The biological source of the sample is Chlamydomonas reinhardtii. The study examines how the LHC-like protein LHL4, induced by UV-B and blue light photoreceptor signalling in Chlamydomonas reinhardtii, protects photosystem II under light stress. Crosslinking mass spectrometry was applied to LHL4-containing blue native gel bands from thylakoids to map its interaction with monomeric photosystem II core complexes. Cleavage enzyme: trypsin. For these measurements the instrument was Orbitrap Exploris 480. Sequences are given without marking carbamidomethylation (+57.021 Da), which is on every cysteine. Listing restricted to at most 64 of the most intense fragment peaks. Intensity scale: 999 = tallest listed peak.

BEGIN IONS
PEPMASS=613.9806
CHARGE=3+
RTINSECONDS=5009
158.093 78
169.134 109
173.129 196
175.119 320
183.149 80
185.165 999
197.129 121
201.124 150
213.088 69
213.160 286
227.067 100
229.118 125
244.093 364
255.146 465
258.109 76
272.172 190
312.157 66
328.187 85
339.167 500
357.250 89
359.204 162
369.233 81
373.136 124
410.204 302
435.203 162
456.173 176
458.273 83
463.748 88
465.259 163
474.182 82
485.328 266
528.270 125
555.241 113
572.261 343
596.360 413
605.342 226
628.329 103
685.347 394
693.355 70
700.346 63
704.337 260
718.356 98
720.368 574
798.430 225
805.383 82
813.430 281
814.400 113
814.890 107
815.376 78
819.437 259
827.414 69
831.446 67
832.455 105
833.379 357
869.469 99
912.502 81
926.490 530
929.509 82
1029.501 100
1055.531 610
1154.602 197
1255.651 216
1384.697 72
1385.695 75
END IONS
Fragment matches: 175.119 [y1 +R], 435.203 [y3 +ME], 572.261 [y4 +H], 685.347 [y5 +L], 798.430 [y6 +I], 869.469 [y7 +A], 926.490 [y8 +G], 463.748 [y8²⁺], 1055.531 [y9 +E], 528.270 [y9²⁺], 1154.602 [y10 +V], 1255.651 [y11 +T], 628.329 [y11²⁺], 1384.697 [y12 +E], 814.400 [y14²⁺ +DQ], 213.160 [b2 +LV], 328.187 [b3 +D], 158.093 [y1-NH3], 555.241 [y4-NH3], 805.383 [y14-H2O²⁺], 185.165 [a2], 173.129 [internal TV-CO], 201.124 [internal TV], 229.118 [internal VE], 244.093 [internal DQ], 258.109 [internal QE], 373.136 [internal DQE], 474.182 [internal DQET], 1385.695 [y12 13C]
Top hit: LVDQETVEGAILHMER
Confidence in the match: confident, 99%
Chemical formula: C78H130N22O27S
Theoretical neutral mass: 1838.9196 Da
Matched intensity: 50%
Taxon: Chlamydomonas reinhardtii
Residues the ladder does not order: L1-V2, M14-E15